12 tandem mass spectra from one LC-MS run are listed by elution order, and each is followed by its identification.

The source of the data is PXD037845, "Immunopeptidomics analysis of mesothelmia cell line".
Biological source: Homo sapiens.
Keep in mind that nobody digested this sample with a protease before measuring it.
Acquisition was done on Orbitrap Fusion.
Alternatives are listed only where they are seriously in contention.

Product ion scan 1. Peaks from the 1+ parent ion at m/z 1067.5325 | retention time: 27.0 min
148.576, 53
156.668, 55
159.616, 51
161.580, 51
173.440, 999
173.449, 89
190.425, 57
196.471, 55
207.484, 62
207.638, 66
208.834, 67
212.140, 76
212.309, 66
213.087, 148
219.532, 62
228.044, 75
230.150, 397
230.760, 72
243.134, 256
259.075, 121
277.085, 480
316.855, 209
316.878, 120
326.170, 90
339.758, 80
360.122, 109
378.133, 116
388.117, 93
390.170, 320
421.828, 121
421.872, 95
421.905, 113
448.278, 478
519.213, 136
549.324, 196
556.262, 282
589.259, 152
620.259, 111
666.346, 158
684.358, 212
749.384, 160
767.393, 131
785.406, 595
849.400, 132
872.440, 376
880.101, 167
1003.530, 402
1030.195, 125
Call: IEM(ox)ETKTSI [confident]
Calculated mass: 1066.5216 Da
Matched intensity: 42%
Labelled peaks: 448.278 is y4, 549.324 is y5, 243.134 is b2, 390.170 is b3, 519.213 is b4, 620.259 is b5, 849.400 is b7, 326.170 is b3-CH4SO, 556.262 is b5-CH4SO, 684.358 is b6-CH4SO, 785.406 is b7-CH4SO, 872.440 is b8-CH4SO, 1003.530 is p-CH4SO

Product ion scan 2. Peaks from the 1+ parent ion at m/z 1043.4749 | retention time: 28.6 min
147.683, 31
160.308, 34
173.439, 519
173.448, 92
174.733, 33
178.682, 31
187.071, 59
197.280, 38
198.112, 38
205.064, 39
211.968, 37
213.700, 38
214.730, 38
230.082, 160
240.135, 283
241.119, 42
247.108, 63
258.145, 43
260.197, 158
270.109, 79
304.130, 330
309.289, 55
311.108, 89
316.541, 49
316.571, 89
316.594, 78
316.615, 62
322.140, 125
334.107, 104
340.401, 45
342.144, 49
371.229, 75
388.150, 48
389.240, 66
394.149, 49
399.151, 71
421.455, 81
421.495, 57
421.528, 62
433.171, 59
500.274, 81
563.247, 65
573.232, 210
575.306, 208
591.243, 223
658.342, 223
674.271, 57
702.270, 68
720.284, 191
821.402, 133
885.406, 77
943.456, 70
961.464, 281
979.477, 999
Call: GTYM(ox)GEEKL [probable]
Calculated mass: 1042.4641 Da
Matched intensity: 40%
Labelled peaks: 260.197 is y2, 389.240 is y3, 575.306 is y5, 885.406 is y7, 322.140 is b3, 371.229 is y3-H2O, 500.274 is y4-H2O, 658.342 is y6-CH4SO, 821.402 is y7-CH4SO, 591.243 is b6-CH4SO, 720.284 is b7-CH4SO, 979.477 is p-CH4SO

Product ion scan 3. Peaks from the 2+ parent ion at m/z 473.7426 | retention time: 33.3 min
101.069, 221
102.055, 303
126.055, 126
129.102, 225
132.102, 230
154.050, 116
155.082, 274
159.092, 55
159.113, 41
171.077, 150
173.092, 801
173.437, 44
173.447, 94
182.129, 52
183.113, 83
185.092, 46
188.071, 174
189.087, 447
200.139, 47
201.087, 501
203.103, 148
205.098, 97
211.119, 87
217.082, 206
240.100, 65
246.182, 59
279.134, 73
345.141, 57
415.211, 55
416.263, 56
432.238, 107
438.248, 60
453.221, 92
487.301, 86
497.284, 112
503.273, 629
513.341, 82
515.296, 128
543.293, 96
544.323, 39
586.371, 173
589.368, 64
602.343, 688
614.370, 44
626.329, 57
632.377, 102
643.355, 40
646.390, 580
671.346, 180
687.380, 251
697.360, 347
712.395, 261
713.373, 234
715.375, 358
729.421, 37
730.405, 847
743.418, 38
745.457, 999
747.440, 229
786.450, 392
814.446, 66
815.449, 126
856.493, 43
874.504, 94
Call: SEQVARAW [confident]
Calculated mass: 945.4668 Da
Matched intensity: 31%
Labelled peaks: 205.098 is y1, 432.238 is y3, 503.273 is y4, 602.343 is y5, 730.405 is y6, 217.082 is b2, 345.141 is b3, 671.346 is b6, 415.211 is y3-NH3, 713.373 is y6-NH3, 189.087 is a2, 643.355 is a6, 102.055 is imm(E), 159.092 is imm(W)
Further peaks fit a co-eluting peptide: AEVSRATVL/2 at m/z 473.27, with 132.102 is y1, 201.087 is b2, 543.293 is b5, 646.390 is y6, 715.375 is b7, 745.457 is y7, 814.446 is b8, 874.504 is y8

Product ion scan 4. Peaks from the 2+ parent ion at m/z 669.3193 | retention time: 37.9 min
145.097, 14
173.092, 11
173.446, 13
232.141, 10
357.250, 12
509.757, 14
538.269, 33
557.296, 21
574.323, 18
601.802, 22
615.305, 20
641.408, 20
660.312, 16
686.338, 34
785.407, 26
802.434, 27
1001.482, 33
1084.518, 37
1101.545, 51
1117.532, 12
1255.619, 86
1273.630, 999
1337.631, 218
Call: ATM(ox)SEVEWRGR [probable]
Calculated mass: 1336.6194 Da
Matched intensity: 28%
Labelled peaks: 232.141 is y2, 574.323 is y4, 802.434 is y6, 509.757 is y8++, 173.092 is b2, 557.296 is y4-NH3, 686.338 is y5-NH3, 785.407 is y6-NH3, 1001.482 is y8-NH3, 1101.545 is y9-CH4SO, 145.097 is a2, 660.312 is p-H2O++, 1337.631 is p

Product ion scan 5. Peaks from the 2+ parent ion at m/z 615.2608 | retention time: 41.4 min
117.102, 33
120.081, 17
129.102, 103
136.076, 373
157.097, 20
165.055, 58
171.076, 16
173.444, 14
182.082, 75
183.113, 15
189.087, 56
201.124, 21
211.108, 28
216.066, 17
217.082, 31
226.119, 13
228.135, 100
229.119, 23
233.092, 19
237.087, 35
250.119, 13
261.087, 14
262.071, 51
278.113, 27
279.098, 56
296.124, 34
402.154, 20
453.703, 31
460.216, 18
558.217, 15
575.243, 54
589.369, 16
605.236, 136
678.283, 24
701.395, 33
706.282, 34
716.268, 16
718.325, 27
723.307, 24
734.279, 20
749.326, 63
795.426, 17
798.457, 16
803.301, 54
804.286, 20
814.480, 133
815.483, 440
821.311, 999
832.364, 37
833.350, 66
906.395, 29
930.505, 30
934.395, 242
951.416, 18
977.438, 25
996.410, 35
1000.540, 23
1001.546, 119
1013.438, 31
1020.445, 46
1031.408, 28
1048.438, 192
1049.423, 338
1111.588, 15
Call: SESRDMDLNY [confident]
Calculated mass: 1228.5030 Da
Matched intensity: 55%
Labelled peaks: 182.082 is y1, 296.124 is y2, 1013.438 is y8, 217.082 is b2, 460.216 is b4, 575.243 is b5, 706.282 is b6, 821.311 is b7, 934.395 is b8, 1048.438 is b9, 278.113 is y2-H2O, 279.098 is y2-NH3, 996.410 is y8-NH3, 558.217 is b5-NH3, 803.301 is b7-H2O, 804.286 is b7-NH3, 402.154 is b7-H2O++, 1031.408 is b9-NH3, 189.087 is a2, 906.395 is a8, 1020.445 is a9, 201.124 is int(DL-CO), 228.135 is int(LN), 229.119 is int(DL), 136.076 is imm(Y)

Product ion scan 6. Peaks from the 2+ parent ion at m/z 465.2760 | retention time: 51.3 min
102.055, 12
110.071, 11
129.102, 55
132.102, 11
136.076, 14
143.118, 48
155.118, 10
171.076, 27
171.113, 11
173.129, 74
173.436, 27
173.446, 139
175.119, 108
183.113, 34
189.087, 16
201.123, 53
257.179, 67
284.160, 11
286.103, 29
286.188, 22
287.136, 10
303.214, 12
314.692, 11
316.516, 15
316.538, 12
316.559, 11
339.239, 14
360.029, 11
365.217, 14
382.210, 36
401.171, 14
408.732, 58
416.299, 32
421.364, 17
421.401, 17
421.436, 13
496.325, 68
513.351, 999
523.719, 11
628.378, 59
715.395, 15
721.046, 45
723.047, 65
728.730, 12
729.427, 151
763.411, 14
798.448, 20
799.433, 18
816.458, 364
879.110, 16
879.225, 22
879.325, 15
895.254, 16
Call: ISTDPLKR [confident]
Calculated mass: 928.5342 Da
Matched intensity: 75%
Labelled peaks: 175.119 is y1, 303.214 is y2, 416.299 is y3, 513.351 is y4, 257.179 is y4++, 628.378 is y5, 314.692 is y5++, 729.427 is y6, 365.217 is y6++, 816.458 is y7, 408.732 is y7++, 201.123 is b2, 286.188 is y2-NH3, 496.325 is y4-NH3, 798.448 is y7-H2O, 799.433 is y7-NH3, 183.113 is b2-H2O, 284.160 is b3-H2O, 173.129 is a2, 171.076 is int(ST-H2O), 189.087 is int(ST), 339.239 is int(PLK)

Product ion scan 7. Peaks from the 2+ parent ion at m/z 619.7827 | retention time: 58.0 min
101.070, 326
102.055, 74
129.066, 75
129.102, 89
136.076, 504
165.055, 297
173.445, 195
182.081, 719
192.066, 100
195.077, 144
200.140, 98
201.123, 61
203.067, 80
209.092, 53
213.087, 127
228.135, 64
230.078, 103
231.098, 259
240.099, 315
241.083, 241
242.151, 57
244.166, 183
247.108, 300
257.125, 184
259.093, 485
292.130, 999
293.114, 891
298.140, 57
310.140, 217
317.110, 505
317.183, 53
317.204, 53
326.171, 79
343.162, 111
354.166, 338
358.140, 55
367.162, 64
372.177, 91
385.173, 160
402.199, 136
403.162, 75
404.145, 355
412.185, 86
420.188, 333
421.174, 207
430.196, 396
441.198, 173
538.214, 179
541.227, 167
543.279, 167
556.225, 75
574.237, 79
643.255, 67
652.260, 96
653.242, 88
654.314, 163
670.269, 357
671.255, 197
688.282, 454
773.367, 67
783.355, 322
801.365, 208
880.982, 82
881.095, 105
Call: EELSDNIQQY [confident]
Calculated mass: 1237.5463 Da
Matched intensity: 69%
Labelled peaks: 182.081 is y1, 310.140 is y2, 259.093 is b2, 372.177 is b3, 574.237 is b5, 688.282 is b6, 801.365 is b7, 292.130 is y2-H2O, 293.114 is y2-NH3, 420.188 is y3-H2O, 421.174 is y3-NH3, 241.083 is b2-H2O, 354.166 is b3-H2O, 441.198 is b4-H2O, 556.225 is b5-H2O, 670.269 is b6-H2O, 671.255 is b6-NH3, 783.355 is b7-H2O, 102.055 is a1, 231.098 is a2, 773.367 is a7, 200.140 is int(NI-CO), 201.123 is int(LS), 203.067 is int(SD), 228.135 is int(NI), 230.078 is int(DN), 242.151 is int(IQ), 257.125 is int(QQ), 317.110 is int(SDN), 343.162 is int(DNI), 430.196 is int(LSDN), 101.070 is imm(Q), 136.076 is imm(Y)

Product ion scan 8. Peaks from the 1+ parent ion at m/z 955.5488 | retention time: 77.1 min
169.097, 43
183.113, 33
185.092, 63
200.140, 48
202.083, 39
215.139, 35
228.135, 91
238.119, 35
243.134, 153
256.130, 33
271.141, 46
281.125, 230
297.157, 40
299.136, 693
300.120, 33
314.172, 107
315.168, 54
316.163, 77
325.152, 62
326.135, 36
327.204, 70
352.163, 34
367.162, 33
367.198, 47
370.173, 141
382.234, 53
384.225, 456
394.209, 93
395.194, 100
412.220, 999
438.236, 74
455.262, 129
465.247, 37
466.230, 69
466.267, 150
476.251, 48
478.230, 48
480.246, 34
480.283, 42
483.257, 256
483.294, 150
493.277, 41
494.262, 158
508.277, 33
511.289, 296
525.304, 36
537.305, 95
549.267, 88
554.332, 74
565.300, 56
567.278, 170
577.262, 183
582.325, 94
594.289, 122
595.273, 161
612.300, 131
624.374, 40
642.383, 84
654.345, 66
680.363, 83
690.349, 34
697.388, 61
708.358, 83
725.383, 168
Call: LEAPSNLVI [confident]
Calculated mass: 954.5386 Da
Matched intensity: 16%
Labelled peaks: 642.383 is y6, 243.134 is b2, 314.172 is b3, 612.300 is b6, 725.383 is b7, 624.374 is y6-H2O, 480.246 is b5-H2O, 594.289 is b6-H2O, 595.273 is b6-NH3, 708.358 is b7-NH3, 215.139 is a2, 697.388 is a7

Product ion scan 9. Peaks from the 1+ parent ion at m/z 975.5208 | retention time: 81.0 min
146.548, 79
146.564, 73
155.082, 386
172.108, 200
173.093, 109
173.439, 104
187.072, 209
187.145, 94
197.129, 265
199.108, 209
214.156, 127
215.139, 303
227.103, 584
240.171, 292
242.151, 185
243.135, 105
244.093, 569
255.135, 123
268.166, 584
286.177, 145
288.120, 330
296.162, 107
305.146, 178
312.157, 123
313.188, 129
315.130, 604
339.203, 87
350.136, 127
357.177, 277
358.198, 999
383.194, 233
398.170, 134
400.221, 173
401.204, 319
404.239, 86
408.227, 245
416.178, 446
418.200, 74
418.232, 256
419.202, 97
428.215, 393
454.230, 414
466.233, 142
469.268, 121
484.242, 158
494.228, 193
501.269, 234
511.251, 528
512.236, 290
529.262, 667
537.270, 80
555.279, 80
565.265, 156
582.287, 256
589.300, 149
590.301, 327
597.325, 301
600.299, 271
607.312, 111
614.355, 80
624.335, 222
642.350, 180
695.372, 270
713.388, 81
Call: LTADQIAML [confident]
Calculated mass: 974.5107 Da
Matched intensity: 38%
Labelled peaks: 215.139 is b2, 286.177 is b3, 401.204 is b4, 529.262 is b5, 642.350 is b6, 713.388 is b7, 383.194 is b4-H2O, 511.251 is b5-H2O, 512.236 is b5-NH3, 624.335 is b6-H2O, 695.372 is b7-H2O, 187.145 is a2, 501.269 is a5, 614.355 is a6, 288.120 is int(TAD), 313.188 is int(QIA), 315.130 is int(ADQ), 357.177 is int(DQI), 416.178 is int(TADQ), 428.215 is int(ADQI)

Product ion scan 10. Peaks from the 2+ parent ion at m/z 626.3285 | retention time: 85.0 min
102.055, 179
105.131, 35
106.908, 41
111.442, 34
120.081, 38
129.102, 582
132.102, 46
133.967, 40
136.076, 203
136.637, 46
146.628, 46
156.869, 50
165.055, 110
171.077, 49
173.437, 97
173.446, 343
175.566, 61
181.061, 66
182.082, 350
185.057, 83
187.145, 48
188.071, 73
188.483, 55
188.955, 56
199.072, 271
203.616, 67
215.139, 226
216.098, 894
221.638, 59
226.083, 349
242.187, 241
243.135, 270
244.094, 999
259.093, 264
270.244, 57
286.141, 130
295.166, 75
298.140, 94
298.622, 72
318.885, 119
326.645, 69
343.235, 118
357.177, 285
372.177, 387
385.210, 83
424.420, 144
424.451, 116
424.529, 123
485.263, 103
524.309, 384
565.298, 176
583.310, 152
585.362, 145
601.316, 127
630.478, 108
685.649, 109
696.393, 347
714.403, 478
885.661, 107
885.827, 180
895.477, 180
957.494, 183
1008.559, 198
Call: NEIEELKTLY [confident]
Calculated mass: 1250.6394 Da
Matched intensity: 44%
Labelled peaks: 182.082 is y1, 295.166 is y2, 524.309 is y4, 895.477 is y7, 1008.559 is y8, 244.094 is b2, 357.177 is b3, 957.494 is b8, 226.083 is b2-H2O, 216.098 is a2, 343.235 is int(LKT), 372.177 is int(EIE), 485.263 is int(IEEL), 102.055 is imm(E), 136.076 is imm(Y)

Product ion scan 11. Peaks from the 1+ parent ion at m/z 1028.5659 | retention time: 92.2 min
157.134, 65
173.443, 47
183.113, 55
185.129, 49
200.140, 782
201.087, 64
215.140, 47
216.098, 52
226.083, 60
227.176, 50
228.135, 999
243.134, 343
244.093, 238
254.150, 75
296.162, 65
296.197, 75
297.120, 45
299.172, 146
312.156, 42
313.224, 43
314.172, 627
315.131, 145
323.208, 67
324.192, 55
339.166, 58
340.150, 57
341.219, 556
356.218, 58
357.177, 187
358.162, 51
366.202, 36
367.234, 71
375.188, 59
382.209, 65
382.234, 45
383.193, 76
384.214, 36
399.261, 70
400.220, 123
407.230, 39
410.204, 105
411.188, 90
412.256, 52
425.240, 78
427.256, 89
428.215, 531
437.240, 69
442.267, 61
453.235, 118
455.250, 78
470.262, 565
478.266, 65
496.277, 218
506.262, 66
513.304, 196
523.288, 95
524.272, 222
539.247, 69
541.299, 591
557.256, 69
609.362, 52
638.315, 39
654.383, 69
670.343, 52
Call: NIIEAINEL [probable]
Calculated mass: 1027.5550 Da
Matched intensity: 74%
Labelled peaks: 375.188 is y3, 228.135 is b2, 341.219 is b3, 470.262 is b4, 541.299 is b5, 654.383 is b6, 243.134 is y2-H2O, 357.177 is y3-H2O, 670.343 is y6-H2O, 453.235 is b4-NH3, 523.288 is b5-H2O, 524.272 is b5-NH3, 200.140 is a2, 313.224 is a3, 442.267 is a4, 513.304 is a5, 157.134 is int(AI-CO), 185.129 is int(AI), 201.087 is int(EA), 216.098 is int(NE-CO), 226.083 is int(NE-H2O), 227.176 is int(II), 244.093 is int(NE), 296.162 is int(IEA-H2O), 299.172 is int(AIN), 314.172 is int(IEA), 356.218 is int(IIE), 427.256 is int(IIEA), 428.215 is int(EAIN)

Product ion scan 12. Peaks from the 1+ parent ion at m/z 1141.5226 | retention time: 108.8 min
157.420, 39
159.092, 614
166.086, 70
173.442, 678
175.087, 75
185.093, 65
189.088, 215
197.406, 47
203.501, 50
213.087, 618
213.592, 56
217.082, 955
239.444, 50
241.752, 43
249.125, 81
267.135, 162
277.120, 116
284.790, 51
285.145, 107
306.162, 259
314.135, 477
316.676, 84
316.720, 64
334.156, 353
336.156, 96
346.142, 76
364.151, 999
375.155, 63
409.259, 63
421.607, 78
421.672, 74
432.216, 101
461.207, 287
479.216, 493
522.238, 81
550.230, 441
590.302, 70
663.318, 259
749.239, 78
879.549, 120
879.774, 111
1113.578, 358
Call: SEFWLPDTF [confident]
Calculated mass: 1140.5128 Da
Matched intensity: 72%
Labelled peaks: 166.086 is y1, 267.135 is y2, 479.216 is y4, 217.082 is b2, 364.151 is b3, 550.230 is b4, 663.318 is b5, 249.125 is y2-H2O, 461.207 is y4-H2O, 189.088 is a2, 336.156 is a3, 522.238 is a4, 185.093 is int(PD-CO), 213.087 is int(PD), 277.120 is int(EF), 306.162 is int(FW-CO), 314.135 is int(PDT), 334.156 is int(FW), 159.092 is imm(W)